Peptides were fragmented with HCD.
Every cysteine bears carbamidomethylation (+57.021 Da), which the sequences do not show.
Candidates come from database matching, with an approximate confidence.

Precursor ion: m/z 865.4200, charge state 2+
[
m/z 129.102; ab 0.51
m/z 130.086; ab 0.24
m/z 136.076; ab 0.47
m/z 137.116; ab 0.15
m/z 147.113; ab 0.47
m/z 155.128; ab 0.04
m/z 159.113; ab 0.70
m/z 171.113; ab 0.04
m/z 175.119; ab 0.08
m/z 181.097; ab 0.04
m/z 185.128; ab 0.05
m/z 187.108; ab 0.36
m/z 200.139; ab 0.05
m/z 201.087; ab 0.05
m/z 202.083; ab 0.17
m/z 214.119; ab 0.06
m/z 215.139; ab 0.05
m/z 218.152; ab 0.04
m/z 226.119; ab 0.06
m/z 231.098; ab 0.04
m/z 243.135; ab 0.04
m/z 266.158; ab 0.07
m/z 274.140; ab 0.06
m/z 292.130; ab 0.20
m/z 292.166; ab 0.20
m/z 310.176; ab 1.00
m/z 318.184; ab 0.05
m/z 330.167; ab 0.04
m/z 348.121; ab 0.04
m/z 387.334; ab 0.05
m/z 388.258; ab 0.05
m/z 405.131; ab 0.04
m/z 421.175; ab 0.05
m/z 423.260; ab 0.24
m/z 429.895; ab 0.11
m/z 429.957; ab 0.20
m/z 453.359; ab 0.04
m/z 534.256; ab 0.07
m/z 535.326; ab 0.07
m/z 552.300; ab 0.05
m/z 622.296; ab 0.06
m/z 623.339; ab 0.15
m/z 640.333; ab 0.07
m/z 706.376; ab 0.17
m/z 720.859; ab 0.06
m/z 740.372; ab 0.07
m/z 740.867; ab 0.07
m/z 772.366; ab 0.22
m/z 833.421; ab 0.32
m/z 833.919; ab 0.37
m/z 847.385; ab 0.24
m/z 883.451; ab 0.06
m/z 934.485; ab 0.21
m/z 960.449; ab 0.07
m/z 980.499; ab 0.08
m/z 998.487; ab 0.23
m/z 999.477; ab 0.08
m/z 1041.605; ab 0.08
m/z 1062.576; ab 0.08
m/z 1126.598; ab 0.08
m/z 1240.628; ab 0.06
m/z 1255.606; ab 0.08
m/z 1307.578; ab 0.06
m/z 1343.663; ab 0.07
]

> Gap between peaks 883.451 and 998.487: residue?
The separation is 115.036, consistent with aspartate (D) at residue mass 115.027.

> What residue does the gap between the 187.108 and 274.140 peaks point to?
Observed 87.032, residue mass 87.032, matched to serine (S).

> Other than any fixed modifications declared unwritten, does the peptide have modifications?
Yes, record oxidation on M10.

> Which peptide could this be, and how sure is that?
SVSNSEKDIM[Oxidation]AEIYK
Confidence: 99%
Competing matches: none close

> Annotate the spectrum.
* 310.18 = y2
* 159.11 = a2
* 129.10 = y1-H2O
* 136.08 = imm Y
* 147.11 = y1
* 833.92 = precursor-CH4SO^2 M+1
* 187.11 = b2
* 833.42 = precursor-CH4SO^2
* 130.09 = y1-NH3
* 847.39 = b8
* 423.26 = y3
* 998.49 = y8
* 772.37 = y13^2
* 934.49 = y8-CH4SO
* 292.17 = y2-H2O
* 706.38 = y6-CH4SO
* 202.08 = int. SN
* 623.34 = y5
* 1062.58 = y9-CH4SO
* 740.87 = y13-CH4SO^2 M+1
* 740.37 = y13-CH4SO^2
* 883.45 = y7
* 274.14 = b3
* 1307.58 = b12
* 215.14 = int. EI-CO
* 552.30 = y4
* 201.09 = int. AE
* 348.12 = int. M[Oxidation]AE
* 243.14 = int. EI

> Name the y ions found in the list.
y1, y2, y3, y4, y5, y7, y8 and y13.

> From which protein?
Cathepsin B (CTSB, P07858), residues 231 to 245.